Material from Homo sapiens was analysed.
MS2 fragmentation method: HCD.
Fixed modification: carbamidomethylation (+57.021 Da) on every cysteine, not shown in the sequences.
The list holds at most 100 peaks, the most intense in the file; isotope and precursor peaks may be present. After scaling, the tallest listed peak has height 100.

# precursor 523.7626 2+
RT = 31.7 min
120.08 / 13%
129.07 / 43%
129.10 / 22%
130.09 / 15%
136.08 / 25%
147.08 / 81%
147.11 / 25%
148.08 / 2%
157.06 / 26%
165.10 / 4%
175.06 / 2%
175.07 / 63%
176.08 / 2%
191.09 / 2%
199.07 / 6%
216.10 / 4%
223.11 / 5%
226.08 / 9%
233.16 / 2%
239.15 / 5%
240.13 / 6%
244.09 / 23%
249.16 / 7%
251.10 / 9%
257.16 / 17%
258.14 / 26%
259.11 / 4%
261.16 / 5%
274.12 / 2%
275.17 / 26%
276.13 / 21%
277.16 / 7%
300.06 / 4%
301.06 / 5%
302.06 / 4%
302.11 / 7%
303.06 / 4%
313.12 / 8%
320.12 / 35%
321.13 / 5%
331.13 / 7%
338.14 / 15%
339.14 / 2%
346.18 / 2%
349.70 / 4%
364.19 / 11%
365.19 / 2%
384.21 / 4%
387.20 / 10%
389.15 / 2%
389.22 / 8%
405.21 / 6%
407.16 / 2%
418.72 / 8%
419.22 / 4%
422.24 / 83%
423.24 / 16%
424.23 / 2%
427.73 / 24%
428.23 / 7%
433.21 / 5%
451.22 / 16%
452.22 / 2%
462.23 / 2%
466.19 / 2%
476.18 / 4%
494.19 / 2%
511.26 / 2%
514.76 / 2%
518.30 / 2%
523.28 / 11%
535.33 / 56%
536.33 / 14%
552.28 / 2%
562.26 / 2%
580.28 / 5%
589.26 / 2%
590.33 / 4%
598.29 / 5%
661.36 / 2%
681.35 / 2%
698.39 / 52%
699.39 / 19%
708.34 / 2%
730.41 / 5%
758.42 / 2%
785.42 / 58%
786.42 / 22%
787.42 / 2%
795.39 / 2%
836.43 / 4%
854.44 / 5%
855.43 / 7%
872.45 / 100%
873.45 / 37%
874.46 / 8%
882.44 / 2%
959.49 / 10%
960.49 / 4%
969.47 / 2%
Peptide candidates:
1. SSSSYIFQK [very high]
Modified residues: none
Formula: C47H71N11O16
Theoretical neutral mass: 1045.5080 Da
Explained intensity: 83%
Source protein: Protein AKNAD1 (AKNAD1, Q5T1N1)
Precursor neutral mass: 1045.511 Da
Peaks accounted for: 120.08: immonium F, 129.10: y1-18, 130.09: y1-17, 136.08: immonium Y, 147.08: a2, 147.11: y1, 148.08: a2 isotope, 157.06: b2-18, 175.07: b2, 176.08: b2 isotope, 223.11: int. SY-28, 233.16: int. IF-28, 244.09: b3-18, 249.16: int. YI-28, 251.10: int. SY, 257.16: y2-18, 258.14: y2-17, 261.16: int. IF, 275.17: y2, 276.13: int. FQ, 277.16: int. YI, 320.12: int. SSY-18, 321.13: int. SSY-18 isotope, 331.13: b4-18, 338.14: int. SSY, 339.14: int. SSY isotope, 346.18: int. SYI-18, 349.70: y5^2+, 364.19: int. SYI, 365.19: int. SYI isotope, 384.21: y6-18^2+, 389.22: int. IFQ, 405.21: y3-17, 422.24: y3, 423.24: y3 isotope, 424.23: int. YIF, 427.73: y7-18^2+, 428.23: y7-18^2+ isotope, 451.22: int. SSYI, 452.22: int. SSYI isotope, 494.19: b5-18, 511.26: int. SYIF, 514.76: precursor-18^2+, 518.30: y4-17, 535.33: y4, 536.33: y4 isotope, 552.28: int. YIFQ, 698.39: y5, 699.39: y5 isotope, 785.42: y6, 786.42: y6 isotope, 854.44: y7-18, 855.43: y7-17, 872.45: y7, 873.45: y7 isotope, 874.46: y7 2nd isotope, 959.49: y8, 960.49: y8 isotope